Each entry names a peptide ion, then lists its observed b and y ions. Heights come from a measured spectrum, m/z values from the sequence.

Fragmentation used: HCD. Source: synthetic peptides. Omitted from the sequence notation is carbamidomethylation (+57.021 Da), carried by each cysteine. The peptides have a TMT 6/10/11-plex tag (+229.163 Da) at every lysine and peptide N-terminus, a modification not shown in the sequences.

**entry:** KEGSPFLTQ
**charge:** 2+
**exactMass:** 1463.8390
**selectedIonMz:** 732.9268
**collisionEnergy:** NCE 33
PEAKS
Mz 147.0764 relInt 18 ion y1
Mz 248.1241 relInt 28 ion y2
Mz 361.2082 relInt 4 ion y3
Mz 430.7657 relInt 16 ion b4(2+)
Mz 479.2921 relInt 4 ion b5(2+)
Mz 552.8263 relInt 100 ion b6(2+)
Mz 587.4281 relInt 4 ion b1
Mz 605.3293 relInt 7 ion y5
Mz 609.3683 relInt 100 ion b7(2+)
Mz 659.8922 relInt 59 ion b8(2+)
Mz 716.4707 relInt 4 ion b2
Mz 773.4922 relInt 4 ion b3
Mz 860.5242 relInt 15 ion b4
Mz 1104.6454 relInt 12 ion b6
Mz 1217.7294 relInt 11 ion b7
Mz 1318.7771 relInt 2 ion b8
//

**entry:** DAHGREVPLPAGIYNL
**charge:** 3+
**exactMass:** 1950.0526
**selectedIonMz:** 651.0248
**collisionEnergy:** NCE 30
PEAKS
Mz 132.1019 relInt 5 ion y1
Mz 246.1448 relInt 16 ion y2
Mz 345.1971 relInt 6 ion b1
Mz 409.2082 relInt 5 ion y3
Mz 416.2343 relInt 2 ion b2
Mz 448.2328 relInt 3 ion b6(2+)
Mz 497.7670 relInt 8 ion b7(2+)
Mz 546.2934 relInt 6 ion b8(2+)
Mz 602.8354 relInt 51 ion b9(2+)
Mz 686.8804 relInt 16 ion b11(2+)
Mz 715.3911 relInt 100 ion b12(2+)
Mz 747.4036 relInt 2 ion y7
Mz 771.9331 relInt 43 ion b13(2+)
Mz 853.4648 relInt 9 ion b14(2+)
Mz 910.4863 relInt 4 ion b15(2+)
Mz 994.5267 relInt 1 ion b7
Mz 1204.6636 relInt 2 ion b9
Mz 1429.7749 relInt 2 ion b12
//

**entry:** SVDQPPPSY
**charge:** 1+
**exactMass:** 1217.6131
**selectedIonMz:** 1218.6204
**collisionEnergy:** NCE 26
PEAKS
Mz 317.2022 relInt 2 ion b1
Mz 366.1660 relInt 3 ion y3
Mz 416.2707 relInt 4 ion b2
Mz 463.2187 relInt 13 ion y4
Mz 531.2976 relInt 45 ion b3
Mz 560.2715 relInt 64 ion y5
Mz 659.3562 relInt 100 ion b4
Mz 688.3301 relInt 5 ion y6
Mz 756.4089 relInt 43 ion b5
Mz 853.4617 relInt 7 ion b6
Mz 950.5145 relInt 1 ion b7
Mz 1037.5465 relInt 8 ion b8
//

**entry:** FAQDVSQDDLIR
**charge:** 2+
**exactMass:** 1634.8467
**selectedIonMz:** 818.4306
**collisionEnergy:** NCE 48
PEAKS
Mz 175.1190 relInt 100 ion y1
Mz 288.2030 relInt 12 ion y2
Mz 377.2386 relInt 45 ion b1
Mz 401.2871 relInt 51 ion y3
Mz 448.2757 relInt 23 ion b2
Mz 516.3140 relInt 21 ion y4
Mz 576.3343 relInt 11 ion b3
Mz 631.3409 relInt 3 ion y5
Mz 691.3613 relInt 52 ion b4
Mz 790.4297 relInt 3 ion b5
Mz 846.4316 relInt 1 ion y7
Mz 877.4617 relInt 2 ion b6
Mz 945.5000 relInt 3 ion y8
//

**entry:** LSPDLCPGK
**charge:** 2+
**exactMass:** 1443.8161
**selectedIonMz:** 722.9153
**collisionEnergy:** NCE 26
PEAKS
Mz 343.2543 relInt 50 ion b1
Mz 430.2863 relInt 75 ion b2
Mz 530.3500 relInt 75 ion y3
Mz 642.3660 relInt 100 ion b4
Mz 690.3806 relInt 25 ion y4
Mz 803.4647 relInt 100 ion y5
Mz 915.4807 relInt 50 ion b6
Mz 1015.5444 relInt 100 ion y7
Mz 1102.5764 relInt 75 ion y8
//

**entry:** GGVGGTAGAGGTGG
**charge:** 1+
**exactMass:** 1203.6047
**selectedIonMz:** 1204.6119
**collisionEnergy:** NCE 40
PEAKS
Mz 133.0608 relInt 2 ion y2
Mz 234.1084 relInt 4 ion y3
Mz 287.1917 relInt 40 ion b1
Mz 344.2131 relInt 100 ion b2
Mz 443.2816 relInt 53 ion b3
Mz 500.3030 relInt 47 ion b4
Mz 557.3245 relInt 58 ion b5
Mz 658.3721 relInt 56 ion b6
Mz 729.4092 relInt 31 ion b7
Mz 786.4307 relInt 41 ion b8
Mz 857.4678 relInt 11 ion b9
Mz 914.4893 relInt 7 ion b10
Mz 971.5108 relInt 5 ion b11
//

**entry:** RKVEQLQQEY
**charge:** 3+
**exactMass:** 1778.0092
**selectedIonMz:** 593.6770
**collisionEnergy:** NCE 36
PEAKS
Mz 182.0812 relInt 29 ion y1
Mz 193.6393 relInt 1 ion b1(2+)
Mz 372.2682 relInt 1 ion b2(2+)
Mz 386.2713 relInt 1 ion b1
Mz 421.8025 relInt 3 ion b3(2+)
Mz 486.3238 relInt 20 ion b4(2+)
Mz 550.3530 relInt 46 ion b5(2+)
Mz 606.8951 relInt 41 ion b6(2+)
Mz 670.9244 relInt 100 ion b7(2+)
Mz 734.9537 relInt 41 ion b8(2+)
Mz 799.4749 relInt 17 ion b9(2+)
Mz 971.6402 relInt 2 ion b4
Mz 1099.6989 relInt 3 ion b5
Mz 1212.7828 relInt 4 ion b6
Mz 1340.8414 relInt 3 ion b7
//

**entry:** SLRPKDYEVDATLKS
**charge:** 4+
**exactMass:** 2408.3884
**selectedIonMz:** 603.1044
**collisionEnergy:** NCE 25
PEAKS
Mz 106.0499 relInt 4 ion y1
Mz 288.6996 relInt 4 ion y3(2+)
Mz 339.2234 relInt 7 ion y4(2+)
Mz 385.9132 relInt 92 ion b6(3+)
Mz 463.3078 relInt 60 ion y2
Mz 483.2818 relInt 14 ion b8(3+)
Mz 516.3046 relInt 17 ion b9(3+)
Mz 554.6470 relInt 100 ion b10(3+)
Mz 576.3918 relInt 27 ion y3
Mz 578.3260 relInt 37 ion b11(3+)
Mz 612.0085 relInt 73 ion b12(3+)
Mz 649.7032 relInt 60 ion b13(3+)
Mz 677.4395 relInt 14 ion y4
Mz 748.4766 relInt 25 ion y5
Mz 773.9533 relInt 5 ion b9(2+)
Mz 831.4668 relInt 7 ion b10(2+)
Mz 866.9854 relInt 8 ion b11(2+)
Mz 917.5092 relInt 11 ion b12(2+)
Mz 1254.6779 relInt 10 ion y9
//

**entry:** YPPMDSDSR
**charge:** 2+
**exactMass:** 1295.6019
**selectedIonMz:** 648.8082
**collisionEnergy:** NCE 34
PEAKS
Mz 175.1190 relInt 9 ion y1
Mz 262.1510 relInt 100 ion y2
Mz 377.1779 relInt 1 ion y3
Mz 393.2336 relInt 64 ion b1
Mz 404.1687 relInt 2 ion y7(2+)
Mz 452.6951 relInt 13 ion y8(2+)
Mz 464.2100 relInt 23 ion y4
Mz 490.2863 relInt 4 ion b2
Mz 579.2369 relInt 1 ion y5
Mz 710.2774 relInt 1 ion y6
Mz 718.3796 relInt 3 ion b4
Mz 807.3301 relInt 6 ion y7
Mz 833.4065 relInt 14 ion b5
Mz 904.3829 relInt 44 ion y8
Mz 920.4385 relInt 2 ion b6
Mz 1035.4655 relInt 23 ion b7
Mz 1122.4974 relInt 2 ion b8
//

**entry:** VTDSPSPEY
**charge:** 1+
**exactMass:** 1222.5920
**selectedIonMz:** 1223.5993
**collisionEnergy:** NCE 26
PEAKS
Mz 329.2386 relInt 15 ion b1
Mz 408.1765 relInt 14 ion y3
Mz 430.2863 relInt 10 ion b2
Mz 495.2086 relInt 2 ion y4
Mz 545.3132 relInt 100 ion b3
Mz 592.2613 relInt 10 ion y5
Mz 632.3453 relInt 68 ion b4
Mz 679.2933 relInt 6 ion y6
Mz 729.3980 relInt 5 ion b5
Mz 816.4301 relInt 61 ion b6
Mz 895.3680 relInt 7 ion y8
Mz 1042.5254 relInt 31 ion b8
//

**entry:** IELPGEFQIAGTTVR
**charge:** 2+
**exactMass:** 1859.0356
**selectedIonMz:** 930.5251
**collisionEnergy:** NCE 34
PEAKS
Mz 175.1190 relInt 20 ion y1
Mz 274.1874 relInt 4 ion y2
Mz 343.2543 relInt 33 ion b1
Mz 375.2350 relInt 2 ion y3
Mz 472.2969 relInt 100 ion b2
Mz 476.2827 relInt 2 ion y4
Mz 533.3042 relInt 4 ion y5
Mz 585.3809 relInt 39 ion b3
Mz 604.3413 relInt 7 ion y6
Mz 638.3383 relInt 1 ion y12(2+)
Mz 717.4254 relInt 5 ion y7
Mz 739.4551 relInt 3 ion b5
Mz 845.4839 relInt 5 ion y8
Mz 868.4977 relInt 21 ion b6
Mz 992.5524 relInt 15 ion y9
Mz 1015.5662 relInt 8 ion b7
Mz 1121.5950 relInt 3 ion y10
Mz 1143.6248 relInt 13 ion b8
Mz 1178.6165 relInt 7 ion y11
Mz 1256.7089 relInt 5 ion b9
Mz 1275.6692 relInt 77 ion y12
Mz 1327.7460 relInt 3 ion b10
Mz 1384.7673 relInt 2 ion b11
Mz 1388.7533 relInt 23 ion y13
Mz 1485.8151 relInt 1 ion b12
Mz 1517.7958 relInt 22 ion y14
Mz 1685.9312 relInt 6 ion b14
//

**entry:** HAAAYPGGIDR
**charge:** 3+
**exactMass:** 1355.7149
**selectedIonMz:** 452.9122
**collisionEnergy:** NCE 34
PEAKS
Mz 175.1190 relInt 26 ion y1
Mz 184.1182 relInt 2 ion b1(2+)
Mz 219.6367 relInt 19 ion b2(2+)
Mz 255.1553 relInt 51 ion b3(2+)
Mz 290.1459 relInt 2 ion y2
Mz 290.6739 relInt 28 ion b4(2+)
Mz 307.6665 relInt 62 ion y6(2+)
Mz 367.2291 relInt 24 ion b1
Mz 389.1981 relInt 1 ion y7(2+)
Mz 403.2299 relInt 1 ion y3
Mz 438.2662 relInt 26 ion b2
Mz 460.2514 relInt 14 ion y4
Mz 509.3033 relInt 54 ion b3
Mz 517.2729 relInt 69 ion y5
Mz 580.3405 relInt 97 ion b4
Mz 614.3256 relInt 100 ion y6
Mz 743.4038 relInt 12 ion b5
Mz 777.3890 relInt 4 ion y7
Mz 848.4261 relInt 3 ion y8
//